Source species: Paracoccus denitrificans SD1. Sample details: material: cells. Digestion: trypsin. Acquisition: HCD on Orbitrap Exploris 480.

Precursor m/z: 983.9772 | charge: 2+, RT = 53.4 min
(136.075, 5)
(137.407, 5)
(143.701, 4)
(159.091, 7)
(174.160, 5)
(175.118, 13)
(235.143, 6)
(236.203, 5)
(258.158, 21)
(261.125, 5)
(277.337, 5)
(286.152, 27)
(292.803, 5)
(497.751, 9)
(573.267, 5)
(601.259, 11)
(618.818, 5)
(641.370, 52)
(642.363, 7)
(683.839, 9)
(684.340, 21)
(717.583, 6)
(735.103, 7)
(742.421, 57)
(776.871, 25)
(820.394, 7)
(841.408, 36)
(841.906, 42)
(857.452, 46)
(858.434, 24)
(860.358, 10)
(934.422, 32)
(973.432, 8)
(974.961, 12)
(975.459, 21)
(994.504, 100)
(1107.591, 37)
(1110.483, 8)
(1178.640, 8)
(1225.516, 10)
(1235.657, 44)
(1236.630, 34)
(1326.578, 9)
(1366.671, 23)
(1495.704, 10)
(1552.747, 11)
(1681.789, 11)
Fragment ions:
- 175.118: y1 +R
- 641.370: y7
- 742.421: y8 +T
- 857.452: y9 +D
- 994.504: y10 +H
- 497.751: y10(2+)
- 1107.591: y11 +I
- 1178.640: y12 +A
- 1235.657: y13 +G
- 1366.671: y14 +M
- 683.839: y14(2+)
- 1495.704: y15 +E
- 1552.747: y16 +G
- 776.871: y16(2+)
- 1681.789: y17 +E
- 841.408: y17(2+)
- 286.152: b2 +VW
- 601.259: b5 +EGE
- 860.358: b8 +MGA
- 973.432: b9 +I
- 1110.483: b10 +H
- 1225.516: b11 +D
- 1326.578: b12 +T
- 258.158: a2
- 573.267: a5
- 974.961: p-18(2+)
- 975.459: p-17(2+)
- 159.091: immonium W
- 841.906: y17(2+) isotope
Suggested sequence: VWEGEMGAIHDTPGGLAAR
Conf.: near certain, 99%
Monoisotopic mass: 1965.9367 Da; Precursor error: +1.6 ppm; Intensity explained: 78%; Backbone bonds with an ion: 12 of 18; From protein: Chitooligosaccharide deacetylase (Pden_3795, A1B8L7); Observed mass: 1965.940 Da